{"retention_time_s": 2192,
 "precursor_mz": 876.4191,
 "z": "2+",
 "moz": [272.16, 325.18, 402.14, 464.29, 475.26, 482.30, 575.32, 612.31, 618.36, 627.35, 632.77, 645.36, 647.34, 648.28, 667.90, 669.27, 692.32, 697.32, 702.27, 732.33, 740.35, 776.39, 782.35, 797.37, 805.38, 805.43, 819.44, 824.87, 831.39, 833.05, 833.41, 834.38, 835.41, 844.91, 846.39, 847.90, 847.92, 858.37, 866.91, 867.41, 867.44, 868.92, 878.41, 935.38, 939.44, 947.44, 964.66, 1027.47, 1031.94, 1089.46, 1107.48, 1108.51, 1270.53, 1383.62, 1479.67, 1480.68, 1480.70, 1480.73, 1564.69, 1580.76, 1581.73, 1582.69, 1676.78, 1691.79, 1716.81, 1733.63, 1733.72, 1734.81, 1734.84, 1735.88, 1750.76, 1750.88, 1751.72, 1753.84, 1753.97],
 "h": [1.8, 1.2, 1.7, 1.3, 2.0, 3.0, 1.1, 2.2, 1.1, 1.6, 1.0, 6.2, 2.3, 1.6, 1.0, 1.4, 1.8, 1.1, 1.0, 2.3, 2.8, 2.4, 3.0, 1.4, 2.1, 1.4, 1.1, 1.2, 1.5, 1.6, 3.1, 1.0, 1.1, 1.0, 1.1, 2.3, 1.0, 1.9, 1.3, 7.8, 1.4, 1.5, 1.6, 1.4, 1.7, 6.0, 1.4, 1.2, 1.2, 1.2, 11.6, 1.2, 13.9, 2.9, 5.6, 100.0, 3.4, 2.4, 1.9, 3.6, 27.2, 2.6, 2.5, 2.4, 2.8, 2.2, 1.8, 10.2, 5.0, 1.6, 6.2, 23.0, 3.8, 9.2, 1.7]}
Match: GLTPIYC[Carbamidomethyl]NGETLEQ[Deamidated]R (fairly confident)
Mods: carbamidomethylation on C7 and deamidation on Q14; Molecular formula: C74H118N20O27S; Calculated mass: 1750.8196 Da; Share of listed intensity explained: 62%; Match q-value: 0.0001; From protein: Triosephosphate isomerase (tpiA, A0A3M7L7U7); Residues: 121-135
Peak labels:
272.16: b3
464.29: b5-H2O
475.26: int. TPIY
482.30: b5
627.35: b6-H2O
645.36: b6
647.34: y5
648.28: int. PIYC[Carbamidomethyl]N
692.32: y11++
732.33: y12-NH3++
776.39: y6
782.35: y13-H2O++
805.38: b7
833.41: y7
847.90: y14++
867.41: p-H2O++
947.44: y8
1089.46: y9-H2O
1107.48: y9
1270.53: y10
1383.62: y11
1480.68: y12
1564.69: y13-NH3
1581.73: y13
1676.78: y14-H2O

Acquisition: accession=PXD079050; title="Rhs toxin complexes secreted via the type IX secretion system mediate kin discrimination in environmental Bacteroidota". The origin of the sample is Chryseobacterium nematophagum. Sample conditions: material: culture supernatant (secreted proteins); genotype: wild type; time: overnight culture; extract: TCA precipitation. Proteins were proteolysed with trypsin. The measurements were made on timsTOF HT.